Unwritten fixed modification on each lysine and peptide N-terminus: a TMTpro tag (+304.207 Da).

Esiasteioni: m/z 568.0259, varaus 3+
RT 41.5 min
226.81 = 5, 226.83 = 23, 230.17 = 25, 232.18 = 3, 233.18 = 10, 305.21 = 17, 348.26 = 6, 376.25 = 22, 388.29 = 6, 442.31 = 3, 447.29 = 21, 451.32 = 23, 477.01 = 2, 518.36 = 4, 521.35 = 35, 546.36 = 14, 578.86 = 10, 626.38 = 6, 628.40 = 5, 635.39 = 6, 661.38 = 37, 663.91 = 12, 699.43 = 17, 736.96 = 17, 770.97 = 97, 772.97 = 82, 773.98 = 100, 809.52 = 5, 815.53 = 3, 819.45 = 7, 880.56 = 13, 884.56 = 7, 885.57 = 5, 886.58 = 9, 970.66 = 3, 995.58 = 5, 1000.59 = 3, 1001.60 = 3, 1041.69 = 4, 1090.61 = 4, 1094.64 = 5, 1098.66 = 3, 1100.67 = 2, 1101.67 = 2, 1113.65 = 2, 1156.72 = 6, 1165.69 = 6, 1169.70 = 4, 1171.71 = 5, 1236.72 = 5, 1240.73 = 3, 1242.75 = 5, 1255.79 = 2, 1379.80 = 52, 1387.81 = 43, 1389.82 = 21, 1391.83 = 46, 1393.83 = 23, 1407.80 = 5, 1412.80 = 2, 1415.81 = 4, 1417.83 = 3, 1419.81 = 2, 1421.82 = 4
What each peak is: 661.38: b_4, 521.35: y_4^2, 451.32: y_1, 376.25: b_1, 447.29: b_2, 305.21: cleaved tag, 546.36: b_3, 663.91: y_7^2, 578.86: y_5^2, 819.45: b_6, 1156.72: y_5, 348.26: a_1, 626.38: b_7^2, 628.40: y_6^2, 1041.69: y_4, 518.36: a_3, 442.31: y_2^2, 970.66: y_3, 1255.79: y_6
Leading candidate: AAVDASKK, probability 99%
PTMs: only the fixed ones; Elemental formula: C57[13C]21H135N13[15N]6O21; Error: -2.8 ppm; Share of listed intensity explained: 25%; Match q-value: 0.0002; Protein: Uncharacterized protein (Bd2697, Q6MJS2); Taxon: Bdellovibrio bacteriovorus; Measured neutral mass: 1701.056 Da; Order not shown by the fragments: none

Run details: The sample was taken from Bdellovibrio bacteriovorus HD100. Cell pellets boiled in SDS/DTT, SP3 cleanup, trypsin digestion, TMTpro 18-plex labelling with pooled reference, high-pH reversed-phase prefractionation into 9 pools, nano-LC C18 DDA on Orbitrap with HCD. Sample conditions: strain: HD100 and K-12 MG1655; material: cell pellet; genotype: wild type; medium: Ca/HEPES buffer. Cleaved with trypsin. The instrument was Orbitrap Fusion Lumos.